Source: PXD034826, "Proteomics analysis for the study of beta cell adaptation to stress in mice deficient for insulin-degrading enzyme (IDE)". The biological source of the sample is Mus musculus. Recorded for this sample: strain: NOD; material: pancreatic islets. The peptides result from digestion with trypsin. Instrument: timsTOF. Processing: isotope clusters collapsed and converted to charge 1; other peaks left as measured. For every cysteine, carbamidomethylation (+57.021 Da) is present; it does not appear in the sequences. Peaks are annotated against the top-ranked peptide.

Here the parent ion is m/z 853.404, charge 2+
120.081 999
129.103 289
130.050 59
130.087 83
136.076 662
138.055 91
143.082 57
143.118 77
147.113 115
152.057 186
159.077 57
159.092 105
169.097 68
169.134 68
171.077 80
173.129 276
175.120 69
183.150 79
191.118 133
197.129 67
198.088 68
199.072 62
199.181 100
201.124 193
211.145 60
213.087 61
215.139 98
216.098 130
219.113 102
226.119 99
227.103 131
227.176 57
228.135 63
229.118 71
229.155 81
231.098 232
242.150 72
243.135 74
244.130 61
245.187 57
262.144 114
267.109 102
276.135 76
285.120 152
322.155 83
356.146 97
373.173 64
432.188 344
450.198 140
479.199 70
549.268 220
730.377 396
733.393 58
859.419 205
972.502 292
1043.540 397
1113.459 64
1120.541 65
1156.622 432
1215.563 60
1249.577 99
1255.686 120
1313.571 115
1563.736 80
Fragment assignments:
120.081  immonium F
129.103  y1-H2O
130.087  y1-NH3
143.082  b2
147.113  y1
244.130  y2-H2O
262.144  y2
373.173  y3-NH3
1120.541  y9
1215.563  b11
1249.577  y10
1563.736  y13
Best match: AANSLEAFIFETQDK, carrying a sodium ion in place of a proton (+21.982 Da) at an undetermined site [about even]
Precursor neutral mass: 1704.793 Da